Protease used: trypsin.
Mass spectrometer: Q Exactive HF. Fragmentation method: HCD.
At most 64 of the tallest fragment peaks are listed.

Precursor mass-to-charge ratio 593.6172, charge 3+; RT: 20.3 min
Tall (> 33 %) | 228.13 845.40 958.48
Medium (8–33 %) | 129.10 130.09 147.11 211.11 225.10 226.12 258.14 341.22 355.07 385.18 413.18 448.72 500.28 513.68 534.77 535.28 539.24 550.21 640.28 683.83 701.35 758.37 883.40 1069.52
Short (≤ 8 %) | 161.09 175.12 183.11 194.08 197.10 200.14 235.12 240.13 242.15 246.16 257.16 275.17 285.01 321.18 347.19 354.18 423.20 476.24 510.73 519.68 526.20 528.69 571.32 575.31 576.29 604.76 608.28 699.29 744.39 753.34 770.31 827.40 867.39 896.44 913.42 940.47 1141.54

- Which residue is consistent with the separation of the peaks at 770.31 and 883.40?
  Here the gap is 113.09, a match for leucine or isoleucine (L/I) with its residue mass of 113.08.

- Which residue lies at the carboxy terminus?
  K, that is, lysine.

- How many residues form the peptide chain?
  It has 16 residues.

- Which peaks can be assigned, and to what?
  m/z 147.11: y1 +K
m/z 275.17: y2 +Q
m/z 500.28: y4 +PQ
m/z 571.32: y5 +A
m/z 896.44: y8 +HGM
m/z 448.72: y8²⁺
m/z 683.83: y12²⁺
m/z 413.18: b4
m/z 770.31: b7 +PEM
m/z 883.40: b8 +L
m/z 510.73: b9²⁺ +H
m/z 539.24: b10²⁺ +G
m/z 604.76: b11²⁺ +M
m/z 640.28: b12²⁺ +A
m/z 129.10: y1-H2O
m/z 130.09: y1-NH3
m/z 257.16: y2-H2O
m/z 258.14: y2-NH3
m/z 161.09: a2
m/z 385.18: a4
m/z 354.18: PQQ internal
m/z 608.28: PEMLH internal

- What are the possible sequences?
  - TSSHPEMLHGMAPQQK [99%]

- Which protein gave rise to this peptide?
  Muscular LMNA-interacting protein (MLIP, Q5VWP3), residues 197 to 212.